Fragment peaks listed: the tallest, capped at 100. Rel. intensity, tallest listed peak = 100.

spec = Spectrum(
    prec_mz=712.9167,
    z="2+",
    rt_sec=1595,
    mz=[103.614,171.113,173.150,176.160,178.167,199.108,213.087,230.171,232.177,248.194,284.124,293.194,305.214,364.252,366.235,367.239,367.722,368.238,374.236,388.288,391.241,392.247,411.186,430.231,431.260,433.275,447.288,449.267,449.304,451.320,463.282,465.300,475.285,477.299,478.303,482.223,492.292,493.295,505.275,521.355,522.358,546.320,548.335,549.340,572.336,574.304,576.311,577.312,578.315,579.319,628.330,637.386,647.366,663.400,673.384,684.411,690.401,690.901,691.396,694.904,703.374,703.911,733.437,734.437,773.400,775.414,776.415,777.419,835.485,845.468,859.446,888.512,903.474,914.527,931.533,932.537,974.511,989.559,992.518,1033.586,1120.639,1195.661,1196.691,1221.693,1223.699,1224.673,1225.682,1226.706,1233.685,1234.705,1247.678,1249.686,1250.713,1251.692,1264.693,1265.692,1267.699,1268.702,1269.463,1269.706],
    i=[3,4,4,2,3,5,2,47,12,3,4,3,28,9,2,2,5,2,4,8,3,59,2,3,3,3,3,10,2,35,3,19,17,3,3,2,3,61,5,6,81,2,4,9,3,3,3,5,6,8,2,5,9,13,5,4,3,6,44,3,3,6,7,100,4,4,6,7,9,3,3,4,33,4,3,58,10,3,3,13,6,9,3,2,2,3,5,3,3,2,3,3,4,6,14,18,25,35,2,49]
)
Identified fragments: 451.32 -> y1, 522.36 -> y2, 637.39 -> y3, 734.44 -> y4, 367.72 -> y4 2+, 835.49 -> y5, 932.54 -> y6, 1033.59 -> y7, 392.25 -> b1, 493.30 -> b2, 691.40 -> b4, 903.47 -> b6, 974.51 -> b7, 914.53 -> y6-H2O, 475.29 -> b2-H2O, 572.34 -> b3-H2O, 673.38 -> b4-H2O, 364.25 -> a1, 465.30 -> a2, 663.40 -> a4, 703.91 -> precursor-H2O 2+, 171.11 -> internal TP-CO, 199.11 -> internal TP, 213.09 -> internal PD, 284.12 -> internal PDA, 411.19 -> internal PTPD, 482.22 -> internal PTPDA, 305.21 -> tag ion
Leading candidate: [TMTpro]-STPTPDAK[TMTpro]
Assignment confidence: almost certain
Modifications: a TMTpro tag on the N-terminus and a TMTpro tag on K8 | Chemical formula: C50[13C]14H107N11[15N]4O20 | Error: +1.4 ppm | Explained intensity: 58% | Protein match: ER membrane protein complex subunit 3 (At4g12590, Q9SU27) | Position in protein: 39-46 | Species: Arabidopsis thaliana | Neutral mass: 1423.819 Da | Order not shown by the fragments: none

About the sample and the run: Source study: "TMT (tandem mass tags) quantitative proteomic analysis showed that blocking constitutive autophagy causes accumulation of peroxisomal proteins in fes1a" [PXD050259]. The sample material stems from Arabidopsis thaliana. Nine-day-old seedlings were lysed in SDT buffer, digested with trypsin by FASP, and 100 µg peptides per sample were TMT-labelled. The pooled peptides were fractionated and analysed by LC-MS/MS on a Q Exactive HF. Sample conditions: material: seedlings; medium: MS solid medium. Protease used: trypsin. Instrument and fragmentation method: Q Exactive HF, HCD.